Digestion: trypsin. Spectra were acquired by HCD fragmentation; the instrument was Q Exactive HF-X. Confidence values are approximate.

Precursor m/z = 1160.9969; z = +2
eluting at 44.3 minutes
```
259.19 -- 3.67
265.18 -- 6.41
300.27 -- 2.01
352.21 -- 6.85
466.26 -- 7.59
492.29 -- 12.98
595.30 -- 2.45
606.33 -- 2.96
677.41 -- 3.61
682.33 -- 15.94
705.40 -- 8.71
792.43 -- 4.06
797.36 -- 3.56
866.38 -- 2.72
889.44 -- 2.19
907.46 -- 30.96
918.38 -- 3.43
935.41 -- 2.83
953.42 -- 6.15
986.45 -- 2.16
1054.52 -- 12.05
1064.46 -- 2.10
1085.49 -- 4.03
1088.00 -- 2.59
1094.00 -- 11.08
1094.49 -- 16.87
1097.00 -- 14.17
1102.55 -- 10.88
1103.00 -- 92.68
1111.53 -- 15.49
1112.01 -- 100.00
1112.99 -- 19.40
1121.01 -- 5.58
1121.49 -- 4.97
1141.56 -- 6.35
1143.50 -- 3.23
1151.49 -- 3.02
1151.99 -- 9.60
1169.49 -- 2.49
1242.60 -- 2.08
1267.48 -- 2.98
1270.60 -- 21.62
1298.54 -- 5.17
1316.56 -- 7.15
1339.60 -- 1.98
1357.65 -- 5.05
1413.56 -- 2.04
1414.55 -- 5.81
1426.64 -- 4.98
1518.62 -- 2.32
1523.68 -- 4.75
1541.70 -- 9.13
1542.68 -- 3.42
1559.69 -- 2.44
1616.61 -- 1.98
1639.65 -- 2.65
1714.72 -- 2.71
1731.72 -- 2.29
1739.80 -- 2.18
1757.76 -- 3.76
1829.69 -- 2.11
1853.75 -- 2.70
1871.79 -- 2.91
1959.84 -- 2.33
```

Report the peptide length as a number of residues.
20 residues.

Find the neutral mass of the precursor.
2319.979 Da [(m/z − 1.00728) × 2].

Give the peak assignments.
mz,ion
265.18,y2 +NK(+4)
352.21,y3 +S
466.26,y4 +N
595.30,y5 +E
682.33,y6 +S
797.36,y7 +D
1267.48,y11
1414.55,y12 +F
1616.61,y14 +SD
1829.69,y16 +NV
492.29,b4
606.33,b5 +N
705.40,b6 +V
792.43,b7 +S
907.46,b8 +D
1054.52,b9 +F
1141.56,b10 +S
1270.60,b11 +E
1357.65,b12 +S
1639.65,b14 +S(ph)D
866.38,y8-H3PO4
953.42,y9-H3PO4
1169.49,y11-H3PO4
1316.56,y12-H3PO4
1518.62,y14-H3PO4
1731.72,y16-H3PO4
259.19,b2-NH3
889.44,b8-H2O
1426.64,b13-H3PO4
1541.70,b14-H3PO4
1757.76,b16-H3PO4
1871.79,b17-H3PO4
677.41,a6
1242.60,a11
1112.01,precursor-H3PO4^2
1151.99,precursor-H2O^2

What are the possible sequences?
LR(+6)TDNVSDFSESS(ph)DSENSNK(+4), probability 0.95

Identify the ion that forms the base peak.
The peak at m/z 1112.01 is precursor-H3PO4^2: the whole peptide after loss of phosphoric acid.

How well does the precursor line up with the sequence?
With a calculated m/z of 1160.9941, the error comes to +2.4 ppm.

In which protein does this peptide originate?
Probable JmjC domain-containing histone demethylation protein 2C (JMJD1C, Q15652), residues 367 to 386.